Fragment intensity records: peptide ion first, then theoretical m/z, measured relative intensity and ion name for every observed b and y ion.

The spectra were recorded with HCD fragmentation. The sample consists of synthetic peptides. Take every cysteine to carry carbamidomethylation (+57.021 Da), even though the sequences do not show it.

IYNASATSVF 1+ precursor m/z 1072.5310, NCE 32
166.086 4 y1
265.155 10 y2
277.155 57 b2
391.198 100 b3
462.235 41 b4
549.267 20 b5
620.304 23 b6
721.352 7 b7
808.384 4 b8

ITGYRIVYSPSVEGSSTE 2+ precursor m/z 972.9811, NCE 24
148.060 8 y1
215.139 5 b2
249.108 30 y2
336.140 19 y3
423.172 7 y4
480.194 28 y5
591.325 8 b5
609.236 50 y6
619.332 5 b11²⁺
668.867 6 b12²⁺
704.409 16 b6
708.305 9 y7
733.388 18 b13²⁺
761.899 19 b14²⁺
795.337 3 y8
803.477 60 b7
805.415 24 b15²⁺
848.931 7 b16²⁺
865.915 7 y16²⁺
892.389 80 y9
899.455 9 b17²⁺
916.439 3 y17²⁺
966.541 100 b8
979.421 58 y10
1053.573 96 b9
1142.485 20 y11
1237.658 12 b11
1241.553 3 y12
1336.726 50 b12
1354.637 1 y13
1465.769 33 b13
1510.738 2 y14
1522.790 8 b14
1609.822 13 b15
1696.854 6 b16
1730.823 2 y16

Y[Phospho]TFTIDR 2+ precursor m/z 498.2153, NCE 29
175.119 16 y1
290.146 22 y2
326.177 4 y5²⁺
345.085 18 b2
403.230 28 y3
492.153 2 b3
504.278 70 y4
593.201 3 b4
651.346 100 y5
752.394 16 y6

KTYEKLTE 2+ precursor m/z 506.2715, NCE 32
148.060 55 y1
230.150 20 b2
249.108 100 y2
432.745 15 b7²⁺
490.287 50 y4
522.256 45 b4
619.330 30 y5
650.351 20 b5
763.435 20 b6
782.393 40 y6
883.441 50 y7

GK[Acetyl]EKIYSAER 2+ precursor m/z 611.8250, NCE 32
175.119 23 y1
228.134 65 b2
304.162 3 y2
357.177 34 b3
375.199 6 y3
433.740 10 y7²⁺
462.231 26 y4
485.272 6 b4
498.261 11 y8²⁺
583.314 19 y9²⁺
598.356 31 b5
625.294 100 y5
738.378 80 y6
761.419 7 b6
848.451 3 b7
866.473 54 y7
919.488 3 b8
995.516 62 y8
1048.531 4 b9

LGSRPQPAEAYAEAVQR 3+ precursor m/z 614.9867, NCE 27
171.113 3 b2
175.119 10 y1
303.178 11 y2
320.182 10 b6²⁺
337.185 3 y6²⁺
368.709 15 b7²⁺
402.246 21 y3
404.227 28 b8²⁺
414.246 5 b4
418.717 11 y7²⁺
454.235 2 y8²⁺
468.749 51 b9²⁺
473.283 44 y4
504.267 64 b10²⁺
511.299 2 b5
585.799 21 b11²⁺
602.326 72 y5
602.801 9 y11²⁺
621.317 13 b12²⁺
639.357 43 b6
673.363 100 y6
685.839 9 b13²⁺
721.357 3 b14²⁺
807.447 15 b8
836.426 55 y7
836.924 4 y15²⁺
865.434 10 y16²⁺
907.463 32 y8
936.490 25 b9
1007.527 43 b10
1036.506 26 y9
1107.543 2 y10
1170.590 7 b11
1204.596 2 y11
1241.627 2 b12

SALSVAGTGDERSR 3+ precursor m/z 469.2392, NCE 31
159.076 15 b2
175.119 2 y1
209.630 1 y3²⁺
262.151 2 y2
272.160 6 b3
274.151 13 y4²⁺
359.193 2 b4
410.699 2 y7²⁺
418.252 2 y3
439.210 20 y8²⁺
474.728 52 y9²⁺
524.263 36 y10²⁺
547.295 7 y4
567.779 100 y11²⁺
624.321 47 y12²⁺
659.839 2 y13²⁺
719.343 1 y6
877.412 2 y8
948.449 2 y9

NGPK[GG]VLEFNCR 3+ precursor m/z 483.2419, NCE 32
172.072 8 b2
175.119 11 y1
225.100 1 y3²⁺
256.135 1 b4²⁺
269.124 6 b3
298.634 6 y4²⁺
305.669 1 b5²⁺
335.150 13 y2
449.193 46 y3
511.262 7 b4
590.301 1 y8²⁺
596.261 100 y4
610.331 27 b5
638.827 11 y9²⁺
667.338 3 y10²⁺
725.304 93 y5
838.388 28 y6
852.457 4 b7
937.456 9 y7

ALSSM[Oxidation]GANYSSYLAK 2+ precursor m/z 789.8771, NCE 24
147.113 22 y1
185.128 48 b2
218.150 43 y2
272.160 21 b3
331.234 27 y3
359.193 6 b4
494.297 15 y4
506.228 16 b5
563.249 5 b6
581.329 20 y5
610.784 42 y11²⁺
634.286 10 b7
654.300 59 y12²⁺
668.361 51 y6
697.816 100 y13²⁺
748.329 7 b8
754.359 16 y14²⁺
831.425 35 y7
911.393 9 b9
945.468 54 y8
998.425 3 b10
1016.505 21 y9
1073.526 94 y10
1085.457 2 b11
1220.562 25 y11
1248.520 5 b12
1307.594 18 y12
1361.604 5 b13
1394.626 30 y13
1432.641 3 b14

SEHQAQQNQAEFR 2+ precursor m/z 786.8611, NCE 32
175.119 13 y1
217.082 2 b2
322.187 31 y2
354.141 55 b3
451.230 9 y3
482.199 43 b4
522.267 12 y4
553.237 25 b5
610.294 2 y10²⁺
650.326 8 y5
678.824 77 y11²⁺
681.295 13 b6
743.345 2 y12²⁺
764.369 23 y6
809.354 7 b7
892.427 31 y7
923.397 3 b8
1020.486 45 y8
1051.455 4 b9
1091.523 100 y9
1122.492 4 b10
1219.581 62 y10
1251.535 4 b11
1356.640 3 y11
1398.603 2 b12

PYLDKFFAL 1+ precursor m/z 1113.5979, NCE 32
261.123 100 b2
374.207 36 b3
489.234 66 b4
617.329 40 b5
625.371 13 y5
764.398 58 b6
911.466 30 b7
982.503 23 b8

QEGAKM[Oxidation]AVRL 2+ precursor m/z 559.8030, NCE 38
132.102 16 y1
258.108 26 b2
288.203 37 y2
315.130 13 b3
367.223 18 y6²⁺
386.167 11 b4
387.271 29 y3
431.252 26 y8²⁺
458.309 100 y4
494.256 66 b9²⁺
495.774 16 y9²⁺
605.344 74 y5
733.439 32 y6
861.497 71 y8
990.540 16 y9

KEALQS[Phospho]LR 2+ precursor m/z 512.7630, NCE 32
175.119 100 y1
258.145 45 b2
288.203 59 y2
329.182 24 b3
442.266 14 b4
455.201 7 y3
696.344 17 y5
767.381 52 y6
896.424 31 y7

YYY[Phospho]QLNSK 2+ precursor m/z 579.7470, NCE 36
147.113 29 y1
234.145 64 y2
327.134 30 b2
348.188 98 y3
461.272 69 y4
498.215 17 y7²⁺
570.164 28 b3
589.330 33 y5
698.222 14 b4
811.306 3 b5
832.360 100 y6
995.423 38 y7